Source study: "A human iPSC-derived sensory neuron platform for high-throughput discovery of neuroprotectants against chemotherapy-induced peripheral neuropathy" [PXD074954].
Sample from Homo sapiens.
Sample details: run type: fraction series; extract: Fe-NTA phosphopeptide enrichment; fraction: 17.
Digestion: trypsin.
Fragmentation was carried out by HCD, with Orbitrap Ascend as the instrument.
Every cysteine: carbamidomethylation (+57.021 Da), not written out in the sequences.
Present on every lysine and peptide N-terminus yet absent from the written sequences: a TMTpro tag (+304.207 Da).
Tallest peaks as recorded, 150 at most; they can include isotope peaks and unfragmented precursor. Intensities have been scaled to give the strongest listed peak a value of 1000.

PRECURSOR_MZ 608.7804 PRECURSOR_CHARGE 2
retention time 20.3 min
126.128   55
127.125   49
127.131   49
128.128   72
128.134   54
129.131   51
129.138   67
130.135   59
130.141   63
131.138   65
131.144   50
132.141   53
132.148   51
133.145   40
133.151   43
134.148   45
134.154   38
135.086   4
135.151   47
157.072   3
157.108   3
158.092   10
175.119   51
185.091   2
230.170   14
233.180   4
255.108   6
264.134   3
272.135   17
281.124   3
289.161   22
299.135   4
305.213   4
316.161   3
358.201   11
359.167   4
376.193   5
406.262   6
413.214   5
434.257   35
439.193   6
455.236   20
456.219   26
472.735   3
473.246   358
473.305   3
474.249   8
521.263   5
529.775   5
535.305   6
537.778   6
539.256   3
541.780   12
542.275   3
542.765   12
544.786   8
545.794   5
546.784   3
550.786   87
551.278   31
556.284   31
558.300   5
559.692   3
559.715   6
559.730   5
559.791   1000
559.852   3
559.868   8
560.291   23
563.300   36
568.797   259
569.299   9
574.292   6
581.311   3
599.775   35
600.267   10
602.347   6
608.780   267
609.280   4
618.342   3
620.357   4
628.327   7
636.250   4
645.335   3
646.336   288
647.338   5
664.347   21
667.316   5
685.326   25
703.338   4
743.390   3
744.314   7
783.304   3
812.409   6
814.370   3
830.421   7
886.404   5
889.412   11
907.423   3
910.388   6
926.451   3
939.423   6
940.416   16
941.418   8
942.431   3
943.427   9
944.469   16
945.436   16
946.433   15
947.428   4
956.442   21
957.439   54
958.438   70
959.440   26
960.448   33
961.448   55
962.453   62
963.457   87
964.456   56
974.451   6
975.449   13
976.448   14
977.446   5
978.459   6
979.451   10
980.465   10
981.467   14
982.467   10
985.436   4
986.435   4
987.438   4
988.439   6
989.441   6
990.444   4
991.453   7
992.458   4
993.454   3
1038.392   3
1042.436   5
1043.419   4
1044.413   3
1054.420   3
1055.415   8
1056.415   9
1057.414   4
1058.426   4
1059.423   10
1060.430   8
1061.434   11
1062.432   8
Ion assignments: y1 +R 175.119, y2 +N 289.161, y3 +S 376.193, y4 +P 473.246, y6 +ET[+79.9663] 783.304, b1 +E 434.257, b2 +E 563.300, b3 +T[+79.9663] 744.314, b6 +PSN 1042.436, y1-H2O 157.108, y1-NH3 158.092, y2-NH3 272.135, y3-NH3 359.167, y4-H2O 455.236, y4-NH3 456.219, y5-H3PO4 556.284, y5-H2O 636.250, y6-H3PO4 685.326, b3-H3PO4 646.336, b4-H3PO4 743.390, b5-H3PO4 830.421, b5-H2O 910.388, b6-H3PO4 944.469, a1 406.262, a2 535.305, parent-H3PO4++ 559.791, parent-H2O++ 599.775, parent-NH3++ 600.267, parent++ 608.780, internal PS 185.091, internal PSN-H2O 281.124, internal PSN 299.135, cleaved tag 305.213, tag reporter 126.128, tag reporter 127.125, tag reporter 127.131, tag reporter 128.128, tag reporter 128.134, tag reporter 129.131, tag reporter 129.138, tag reporter 130.135, tag reporter 130.141, tag reporter 131.138, tag reporter 131.144, tag reporter 132.141, tag reporter 132.148, tag reporter 133.145, tag reporter 133.151, tag reporter 134.148, tag reporter 134.154, tag reporter 135.151, y4 M+1 474.249, parent-H3PO4++ M+1 560.291, parent++ M+1 609.280, b3-H3PO4 M+1 647.338
First choice: EET[+79.9663]PSNR - secure, 98%
Elemental formula: C40[13C]7H79N12[15N]2O21P | Precursor error: +0.4 ppm | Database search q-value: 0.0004 | Protein match: Golgi-specific brefeldin A-resistance guanine nucleotide exchange factor 1 (GBF1, Q92538) | Species: Homo sapiens | Neutral mass: 1215.546 Da